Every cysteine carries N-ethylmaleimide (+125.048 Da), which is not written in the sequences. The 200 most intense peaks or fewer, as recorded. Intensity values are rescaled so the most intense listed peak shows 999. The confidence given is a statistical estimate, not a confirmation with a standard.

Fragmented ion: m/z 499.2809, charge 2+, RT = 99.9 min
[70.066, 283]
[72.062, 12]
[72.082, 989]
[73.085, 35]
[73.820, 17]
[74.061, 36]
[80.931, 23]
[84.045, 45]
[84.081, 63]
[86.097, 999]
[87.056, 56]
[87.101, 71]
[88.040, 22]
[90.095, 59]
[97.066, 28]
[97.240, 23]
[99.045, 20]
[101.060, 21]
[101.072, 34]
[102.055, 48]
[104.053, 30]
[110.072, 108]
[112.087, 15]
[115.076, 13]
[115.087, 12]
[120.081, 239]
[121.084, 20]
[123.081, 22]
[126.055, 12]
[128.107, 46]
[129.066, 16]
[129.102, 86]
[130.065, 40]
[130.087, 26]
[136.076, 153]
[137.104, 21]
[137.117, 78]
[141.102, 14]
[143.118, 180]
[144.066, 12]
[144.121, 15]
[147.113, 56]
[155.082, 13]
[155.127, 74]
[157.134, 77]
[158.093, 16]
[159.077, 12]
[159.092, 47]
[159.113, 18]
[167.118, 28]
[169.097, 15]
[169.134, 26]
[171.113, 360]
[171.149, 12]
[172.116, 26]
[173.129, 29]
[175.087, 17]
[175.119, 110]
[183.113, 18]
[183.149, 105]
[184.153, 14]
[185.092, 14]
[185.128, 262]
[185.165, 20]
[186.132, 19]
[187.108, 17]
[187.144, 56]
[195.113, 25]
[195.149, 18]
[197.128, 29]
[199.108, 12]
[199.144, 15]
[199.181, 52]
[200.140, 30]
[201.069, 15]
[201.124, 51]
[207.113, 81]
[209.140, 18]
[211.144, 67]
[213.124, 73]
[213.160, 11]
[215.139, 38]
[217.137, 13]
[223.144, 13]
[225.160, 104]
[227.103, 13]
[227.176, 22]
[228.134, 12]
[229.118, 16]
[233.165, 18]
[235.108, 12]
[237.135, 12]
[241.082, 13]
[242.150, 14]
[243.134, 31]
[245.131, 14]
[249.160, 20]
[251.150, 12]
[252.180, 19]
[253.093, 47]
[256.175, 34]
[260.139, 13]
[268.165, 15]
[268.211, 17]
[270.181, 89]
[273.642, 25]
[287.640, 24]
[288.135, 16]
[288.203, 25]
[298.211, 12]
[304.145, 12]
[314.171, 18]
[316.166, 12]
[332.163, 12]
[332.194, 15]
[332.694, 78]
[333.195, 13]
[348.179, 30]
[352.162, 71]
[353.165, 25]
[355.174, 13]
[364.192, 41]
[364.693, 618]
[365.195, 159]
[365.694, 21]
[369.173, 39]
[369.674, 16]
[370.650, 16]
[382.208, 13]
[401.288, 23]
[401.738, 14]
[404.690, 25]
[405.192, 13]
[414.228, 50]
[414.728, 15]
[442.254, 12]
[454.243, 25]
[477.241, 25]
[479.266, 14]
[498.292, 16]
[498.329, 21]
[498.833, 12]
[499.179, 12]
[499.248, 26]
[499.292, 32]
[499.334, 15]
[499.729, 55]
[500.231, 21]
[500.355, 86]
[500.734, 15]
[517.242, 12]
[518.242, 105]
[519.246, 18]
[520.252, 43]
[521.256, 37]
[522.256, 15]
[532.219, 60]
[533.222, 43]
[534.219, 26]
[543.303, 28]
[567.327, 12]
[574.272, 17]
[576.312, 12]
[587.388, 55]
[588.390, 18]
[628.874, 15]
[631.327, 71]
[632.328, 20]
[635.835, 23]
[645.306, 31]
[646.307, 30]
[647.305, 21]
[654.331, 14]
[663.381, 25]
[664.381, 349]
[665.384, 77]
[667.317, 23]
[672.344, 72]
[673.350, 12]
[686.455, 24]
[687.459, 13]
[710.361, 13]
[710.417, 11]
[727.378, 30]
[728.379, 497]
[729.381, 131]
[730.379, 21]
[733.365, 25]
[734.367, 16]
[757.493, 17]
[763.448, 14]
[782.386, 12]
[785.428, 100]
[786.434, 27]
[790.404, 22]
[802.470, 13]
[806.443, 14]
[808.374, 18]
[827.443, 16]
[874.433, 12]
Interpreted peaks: 86.097: imm(L/I) | 72.082: imm(V) | 364.693: y(5)^2 | 728.379: y(5) | 171.113: b(2) | 664.381: y(5)-64 | 70.066: imm(P) | 185.128: y(1) | 143.118: a(2) | 365.195: y(5)^2 iso1 | 729.381: y(5) iso1 | 518.242: y(3) | 183.149: int(PL-28) | 270.181: b(3) | 332.694: y(5)-64^2 | 665.384: y(5)-64 iso1 | 631.327: y(4) | 87.101: imm(L/I) iso1 | 211.144: int(PL) | 414.228: y(6)^2 | 159.092: imm(W) | 73.085: imm(V) iso1 | 104.053: imm(M) | 197.128: int(VP) | 167.118: y(1)-18 | 172.116: b(2) iso1 | 169.134: int(VP-28) | 454.243: y(3)-64 | 500.231: y(3)-18 | 730.379: y(5) iso2 | 365.694: y(5)^2 iso2 | 185.165: int(LV-28) | 632.328: y(4) iso1 | 186.132: y(1) iso1 | 519.246: y(3) iso1 | 827.443: y(6) | 268.165: y(2)-64 | 414.728: y(6)^2 iso1 | 144.121: a(2) iso1 | 184.153: int(PL-28) iso1 | 763.448: y(6)-64 | 333.195: y(5)-64^2 iso1 | 316.166: y(4)^2 | 567.327: y(4)-64 | 332.163: y(2) | 213.160: int(LV)
Candidate: GLVPLWM(ox)R(+10)
P(correct): 85%
Alternative assignments: GLVPLW(ox)MR(+10) (prob. 10%)
Positional isomers that this scan does not fully resolve.
Formula: C40[13C]6H74N8[15N]4O10S | Error: +1.8 ppm | Intensity explained: 56% | Bonds covered: 6 of 7 | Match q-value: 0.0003 | Observed mass: 996.547 Da

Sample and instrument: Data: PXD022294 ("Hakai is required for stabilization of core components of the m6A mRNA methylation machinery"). The sample was taken from Drosophila melanogaster. Sample conditions: strain: S2R+; material: cells; silac mix: Hakai knockdown (heavy) vs lacZ control knockdown (light), forward. For digestion, trypsin was used. Which instrument and fragmentation? Q Exactive Plus and HCD.